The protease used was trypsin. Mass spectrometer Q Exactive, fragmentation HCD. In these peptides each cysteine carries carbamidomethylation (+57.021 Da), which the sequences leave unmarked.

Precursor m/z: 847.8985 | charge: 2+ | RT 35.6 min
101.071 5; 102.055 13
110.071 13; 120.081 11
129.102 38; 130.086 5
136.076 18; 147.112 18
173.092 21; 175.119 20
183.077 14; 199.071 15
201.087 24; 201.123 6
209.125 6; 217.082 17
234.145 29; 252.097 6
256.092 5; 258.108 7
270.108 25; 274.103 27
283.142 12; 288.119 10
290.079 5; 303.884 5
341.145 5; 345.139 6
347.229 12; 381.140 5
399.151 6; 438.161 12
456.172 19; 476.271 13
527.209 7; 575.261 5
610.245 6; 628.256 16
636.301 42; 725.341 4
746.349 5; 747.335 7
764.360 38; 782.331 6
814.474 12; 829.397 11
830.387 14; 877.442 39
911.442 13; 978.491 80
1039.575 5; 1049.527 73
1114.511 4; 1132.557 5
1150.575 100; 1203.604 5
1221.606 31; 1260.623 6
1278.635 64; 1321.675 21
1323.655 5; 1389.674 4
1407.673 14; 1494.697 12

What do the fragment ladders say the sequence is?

The neutral mass is 1693.782 Da for the 2+ precursor at m/z 847.8985.

Starting from water plus a proton (19.018), the y series reads from the C-terminus:
y1 147.112: +128.094 = K
y2 234.145: +87.033 = S
y3 347.229: +113.084 = L/I
y4 476.271: +129.042 = E
y5 636.301: +160.030 = C(+57.02)
y6 764.360: +128.059 = Q
y7 877.442: +113.082 = L/I
y8 978.491: +101.049 = T
y9 1049.527: +71.036 = A
y10 1150.575: +101.048 = T
y11 1221.606: +71.031 = A
y12 1278.635: +57.029 = G
y13 1407.673: +129.038 = E
y14 1494.697: +87.024 = S
Difference between MH+ and the last y ion: 200.09 = a gap consistent with A + E

Series: b; read from: N-terminus; start: a proton (1.007):
b2 201.087: +200.080 = a gap consistent with A + E
b3 288.119: +87.032 = S

The steps fix <gap 200.080>SEGATATLQCELSK, where a mass stands for residues that they leave open. Any L could be I.

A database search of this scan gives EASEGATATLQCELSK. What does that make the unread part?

200.080 = EA (calculated 200.080)
The peptide's calculated mass is 1693.783 Da.

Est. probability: 99%
Identified fragments:
101.071 → imm(Q)
102.055 → a1
129.102 → y1-18
130.086 → y1-17
147.112 → y1
173.092 → a2
183.077 → b2-18
199.071 → internal-SE-18
201.087 → b2
201.123 → internal-LS
217.082 → internal-SE
234.145 → y2
256.092 → internal-SEG-18
258.108 → internal-EGA
270.108 → b3-18
274.103 → internal-SEG
288.119 → b3
290.079 → internal-CE
345.139 → internal-ASEG
347.229 → y3
399.151 → b4-18
456.172 → b5-18
476.271 → y4
527.209 → b6-18
628.256 → b7-18
636.301 → y5
746.349 → y6-18
747.335 → y6-17
764.360 → y6
877.442 → y7
978.491 → y8
1049.527 → y9
1132.557 → y10-18
1150.575 → y10
1203.604 → y11-18
1221.606 → y11
1260.623 → y12-18
1278.635 → y12
1389.674 → y13-18
1407.673 → y13
1494.697 → y14